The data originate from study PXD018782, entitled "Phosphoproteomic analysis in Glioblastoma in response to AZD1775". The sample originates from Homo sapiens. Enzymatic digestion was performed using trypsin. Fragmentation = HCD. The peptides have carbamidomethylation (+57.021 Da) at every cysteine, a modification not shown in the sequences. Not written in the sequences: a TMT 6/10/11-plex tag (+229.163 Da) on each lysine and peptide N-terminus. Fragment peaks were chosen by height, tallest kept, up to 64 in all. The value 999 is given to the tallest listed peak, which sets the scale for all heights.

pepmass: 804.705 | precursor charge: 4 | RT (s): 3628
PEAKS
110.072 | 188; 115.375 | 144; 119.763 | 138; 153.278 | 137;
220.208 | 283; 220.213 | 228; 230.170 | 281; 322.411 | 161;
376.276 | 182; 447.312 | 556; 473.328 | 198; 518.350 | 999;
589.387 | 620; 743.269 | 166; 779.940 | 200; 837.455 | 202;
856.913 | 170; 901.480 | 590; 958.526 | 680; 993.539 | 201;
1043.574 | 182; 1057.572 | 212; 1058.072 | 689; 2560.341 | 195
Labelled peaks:
y1 +K: 376.276
y2 +A: 447.312
y3 +A: 518.350
y4 +A: 589.387
b10^2+: 779.940
b11^2+ +D: 837.455
b12^2+ +Q: 901.480
b14^2+ +IA: 993.539
b15^2+ +Q: 1057.572
intact tag: 230.170
Suggested sequence: SLEGDLEDLKDQIAQLEASLAAAK - probable
Formula: C132[13C]12H242N31[15N]3O47
Theoretical neutral mass: 3214.7905 Da
Share of listed intensity explained: 53%
From protein: Lamin-B1 (LMNB1, P20700)
Residues: 158-181
Protein's organism: Homo sapiens
Precursor neutral mass: 3214.791 Da